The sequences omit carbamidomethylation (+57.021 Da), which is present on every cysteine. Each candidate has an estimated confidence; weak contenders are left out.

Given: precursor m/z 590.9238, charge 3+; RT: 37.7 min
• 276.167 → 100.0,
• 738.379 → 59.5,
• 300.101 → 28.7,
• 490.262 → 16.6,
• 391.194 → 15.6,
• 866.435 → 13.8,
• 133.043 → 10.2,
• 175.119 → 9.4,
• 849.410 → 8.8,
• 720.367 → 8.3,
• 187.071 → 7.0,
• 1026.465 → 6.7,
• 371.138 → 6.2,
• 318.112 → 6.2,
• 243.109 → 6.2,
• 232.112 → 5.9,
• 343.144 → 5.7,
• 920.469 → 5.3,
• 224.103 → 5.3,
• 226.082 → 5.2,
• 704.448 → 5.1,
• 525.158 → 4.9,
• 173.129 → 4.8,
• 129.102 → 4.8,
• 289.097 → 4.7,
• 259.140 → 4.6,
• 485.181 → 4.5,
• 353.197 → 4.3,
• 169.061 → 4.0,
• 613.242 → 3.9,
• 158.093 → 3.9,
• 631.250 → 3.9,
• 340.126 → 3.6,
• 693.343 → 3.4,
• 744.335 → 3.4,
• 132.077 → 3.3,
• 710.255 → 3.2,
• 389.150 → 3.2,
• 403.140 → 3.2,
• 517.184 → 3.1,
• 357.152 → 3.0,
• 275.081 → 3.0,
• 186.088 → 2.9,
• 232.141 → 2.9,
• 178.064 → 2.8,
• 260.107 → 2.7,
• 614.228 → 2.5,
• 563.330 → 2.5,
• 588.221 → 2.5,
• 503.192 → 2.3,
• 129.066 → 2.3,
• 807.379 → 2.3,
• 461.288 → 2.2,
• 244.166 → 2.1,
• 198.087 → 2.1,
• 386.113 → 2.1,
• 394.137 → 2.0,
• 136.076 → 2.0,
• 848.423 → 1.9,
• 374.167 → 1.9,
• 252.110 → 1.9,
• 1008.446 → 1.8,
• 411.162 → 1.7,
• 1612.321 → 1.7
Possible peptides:
1. EGMANQNCQFTVDTR, secure
Mods: only the fixed ones
Theoretical neutral mass: 1769.7461 Da
Precursor mass error: +1.9 ppm
Cleavages seen: 12 of 14
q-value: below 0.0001
Observed mass: 1769.750 Da
Order taken from the database: E1-G2, F10-T11
Annotated peaks: 133.043 immonium C(cam) | 158.093 y(1)-NH3 | 169.061 b(2)-H2O | 175.119 y(1) | 186.088 int. AN | 187.071 b(2) | 243.109 int. NQ | 259.140 y(2)-NH3 | 260.107 int. GMA | 275.081 int. NC | 276.167 y(2) | 289.097 int. CQ | 300.101 b(3)-H2O | 318.112 b(3) | 357.152 int. NQN | 371.138 b(4)-H2O | 374.167 y(3)-NH3 | 389.150 b(4) | 391.194 y(3) | 403.140 int. QNC | 485.181 b(5)-H2O | 490.262 y(4) | 503.192 b(5) | 517.184 int. NQNC | 613.242 b(6)-H2O | 614.228 b(6)-NH3 | 631.250 b(6) | 720.367 y(6)-H2O | 738.379 y(6) | 848.423 y(7)-H2O | 849.410 y(7)-NH3 | 866.435 y(7) | 1026.465 y(8)

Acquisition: Sample: Schistosoma mansoni. Sample details: material: esophageal fragment; time: adult, 45 days after mouse infection. Peptides were generated by digestion with trypsin.